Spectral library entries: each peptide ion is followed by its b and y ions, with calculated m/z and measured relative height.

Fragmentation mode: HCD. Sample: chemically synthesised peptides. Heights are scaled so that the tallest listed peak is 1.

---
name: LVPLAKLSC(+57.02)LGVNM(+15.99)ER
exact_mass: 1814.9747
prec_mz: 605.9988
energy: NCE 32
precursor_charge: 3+
masses: [175.119,213.160,283.124,304.162,332.658,417.711,451.197,565.240,661.831,664.308,697.350,721.330,753.892,802.418,834.414,994.444,1081.476,1194.561,1322.656,1393.693]
heights: [0.149,0.371,0.042,0.072,0.033,0.034,0.077,0.673,0.214,0.234,0.652,0.973,0.378,1.000,0.216,0.130,0.409,0.263,0.052,0.041]
ion: ["y1","b2","y4(2+)","y2","y5(2+)","y7(2+)","y3","y4","y11(2+)","y5","y12(2+)","y6","y13(2+)","y14(2+)","y7","y8","y9","y10","y11","y12"]

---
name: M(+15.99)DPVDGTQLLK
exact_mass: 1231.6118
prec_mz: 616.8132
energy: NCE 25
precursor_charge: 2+
masses: [147.113,260.197,263.070,360.122,373.281,459.191,485.782,501.340,543.295,574.218,602.387,631.239,659.409,774.436,873.504,970.557,973.430,1085.584,1086.514]
heights: [0.111,0.054,0.650,0.065,0.034,0.124,0.978,0.013,0.031,0.013,0.014,0.009,0.061,0.592,0.132,1.000,0.031,0.066,0.047]
ion: ["y1","y2","b2","b3","y3","b4","y9(2+)","y4","y10(2+)","b5","y5","b6","y6","y7","y8","y9","b9","y10","b10"]

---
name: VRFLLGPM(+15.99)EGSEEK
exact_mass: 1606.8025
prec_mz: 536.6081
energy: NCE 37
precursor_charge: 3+
masses: [147.113,256.177,258.668,276.155,343.721,392.247,403.245,405.198,461.695,490.205,492.230,516.329,549.251,629.413,678.294,686.435,783.488,825.329,922.382,930.523,979.404]
heights: [0.128,0.111,0.003,0.160,0.016,0.014,0.126,0.022,0.173,0.027,0.061,0.408,0.255,0.280,0.267,1.000,0.004,0.126,0.023,0.012,0.029]
ion: ["y1","b2","b4(2+)","y2","b6(2+)","b7(2+)","b3","y3","y8(2+)","y9(2+)","y4","b4","y5","b5","y6","b6","b7","y7","y8","b8","y9"]

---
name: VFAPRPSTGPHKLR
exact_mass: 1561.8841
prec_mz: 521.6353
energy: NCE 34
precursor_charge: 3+
masses: [175.119,247.144,277.182,288.203,318.181,325.708,354.219,404.743,416.298,457.248,496.785,553.357,574.304,574.836,623.362,638.352,658.881,707.431,732.415,808.479,913.489,992.564]
heights: [0.255,0.181,0.013,0.029,0.013,0.049,0.029,0.010,0.052,0.022,0.034,0.041,0.009,0.021,0.433,0.015,1.000,0.017,0.913,0.008,0.038,0.072]
ion: ["y1","b2","y4(2+)","y2","b3","y5(2+)","y6(2+)","y7(2+)","y3","b9(2+)","y9(2+)","y4","b11(2+)","y10(2+)","y11(2+)","b12(2+)","y12(2+)","y6","y13(2+)","y7","b9","y9"]

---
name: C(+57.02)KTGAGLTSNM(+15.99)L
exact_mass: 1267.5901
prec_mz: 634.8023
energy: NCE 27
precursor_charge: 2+
masses: [132.102,279.137,289.133,390.181,393.180,395.200,438.716,447.202,480.212,495.737,518.239,569.255,575.261,581.260,688.345,694.344,751.365,789.392,822.403,876.424,879.424,980.472,990.467,1137.503]
heights: [0.020,0.569,0.378,0.175,0.246,0.052,0.015,0.052,0.213,0.316,0.240,1.000,0.077,0.380,0.595,0.023,0.097,0.351,0.041,0.178,0.051,0.184,0.359,0.060]
ion: ["y1","y2","b2","b3","y3","b8(2+)","b9(2+)","b4","y4","b10(2+)","b5","b11(2+)","b6","y5","b7","y6","y7","b8","y8","b9","y9","y10","b10","b11"]

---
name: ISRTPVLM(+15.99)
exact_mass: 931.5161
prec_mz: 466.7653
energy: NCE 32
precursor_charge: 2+
masses: [166.053,201.123,229.640,278.166,279.137,327.700,357.224,384.242,458.272,475.258,555.325,576.306,654.393,732.407,767.477,819.439]
heights: [1.000,0.011,0.003,0.117,0.426,0.023,0.066,0.006,0.061,0.016,0.013,0.003,0.456,0.020,0.268,0.072]
ion: ["y1","b2","b4(2+)","b5(2+)","y2","b6(2+)","b3","b7(2+)","b4","y4","b5","y5","b6","y6","b7","y7"]

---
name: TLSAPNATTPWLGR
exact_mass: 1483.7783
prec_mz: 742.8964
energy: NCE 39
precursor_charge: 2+
masses: [175.119,215.139,232.140,302.171,628.357,729.404,830.452,901.489,1015.532,1112.585,1270.654]
heights: [1.000,0.729,0.116,0.087,0.258,0.103,0.096,0.102,0.124,0.343,0.103]
ion: ["y1","b2","y2","b3","y5","y6","y7","y8","y9","y10","y12"]

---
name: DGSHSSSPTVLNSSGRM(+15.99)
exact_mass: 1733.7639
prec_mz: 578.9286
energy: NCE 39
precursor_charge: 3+
masses: [166.053,173.056,322.154,378.151,379.176,397.147,428.675,466.208,478.209,484.179,553.240,571.211,658.243,667.283,755.295,780.367,856.343,879.435,955.412]
heights: [1.000,0.054,0.037,0.079,0.233,0.271,0.031,0.385,0.035,0.344,0.652,0.219,0.883,0.970,0.042,0.305,0.487,0.064,0.243]
ion: ["y1","b2","y2","b8(2+)","y3","b4","b9(2+)","y4","b10(2+)","b5","y5","b6","b7","y6","b8","y7","b9","y8","b10"]

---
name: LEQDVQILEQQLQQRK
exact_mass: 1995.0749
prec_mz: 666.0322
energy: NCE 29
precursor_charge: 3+
masses: [147.113,216.140,243.134,303.214,336.711,371.193,400.741,431.272,464.770,486.219,529.291,559.331,585.833,642.375,672.415,706.404,713.346,755.939,800.474,813.452,826.430,877.481,925.492,928.532,942.003,1057.575,1068.557,1170.659,1283.743,1411.802,1510.870]
heights: [0.026,0.069,0.500,0.048,0.009,0.068,0.008,0.069,0.041,0.066,0.093,0.127,0.261,0.284,0.095,0.412,0.032,0.343,0.118,0.526,0.039,1.000,0.022,0.140,0.311,0.169,0.010,0.175,0.070,0.037,0.006]
ion: ["y1","y3(2+)","b2","y2","y5(2+)","b3","y6(2+)","y3","y7(2+)","b4","y8(2+)","y4","y9(2+)","y10(2+)","y5","y11(2+)","b6","y12(2+)","y6","y13(2+)","b7","y14(2+)","b15(2+)","y7","y15(2+)","y8","b9","y9","y10","y11","y12"]

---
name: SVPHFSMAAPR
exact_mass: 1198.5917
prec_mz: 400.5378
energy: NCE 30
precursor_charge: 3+
masses: [175.119,187.108,272.172,343.209,414.246,458.727,507.253,545.286,632.318,779.387,916.446]
heights: [0.268,0.197,0.122,0.091,0.214,0.511,0.250,0.104,0.558,1.000,0.084]
ion: ["y1","b2","y2","y3","y4","y8(2+)","y9(2+)","y5","y6","y7","y8"]

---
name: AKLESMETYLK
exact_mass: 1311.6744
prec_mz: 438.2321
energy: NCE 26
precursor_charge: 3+
masses: [147.113,200.139,260.197,262.658,265.153,313.223,330.673,392.699,423.260,442.266,524.308,529.298,621.326,653.350,660.339,784.391,789.381,871.423]
heights: [0.363,0.103,0.332,0.099,0.019,0.021,0.018,0.069,0.274,0.123,0.891,0.534,0.089,1.000,0.221,0.100,0.025,0.058]
ion: ["y1","b2","y2","y4(2+)","b5(2+)","b3","b6(2+)","y6(2+)","y3","b4","y4","b5","y10(2+)","y5","b6","y6","b7","y7"]

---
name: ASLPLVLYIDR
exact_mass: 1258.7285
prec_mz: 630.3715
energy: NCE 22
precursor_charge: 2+
masses: [159.076,175.119,272.160,290.146,369.213,403.230,446.269,482.297,494.795,551.337,566.293,581.366,594.853,679.377,694.450,778.446,857.513,891.530,970.597,988.583,1085.624,1101.667,1188.699]
heights: [0.014,0.010,0.030,0.019,0.015,0.026,0.001,0.020,1.000,0.172,0.112,0.036,0.002,0.146,0.016,0.091,0.005,0.034,0.003,0.391,0.002,0.010,0.001]
ion: ["b2","y1","b3","y2","b4","y3","y7(2+)","b5","y8(2+)","y9(2+)","y4","b6","y10(2+)","y5","b7","y6","b8","y7","b9","y8","b10","y9","y10"]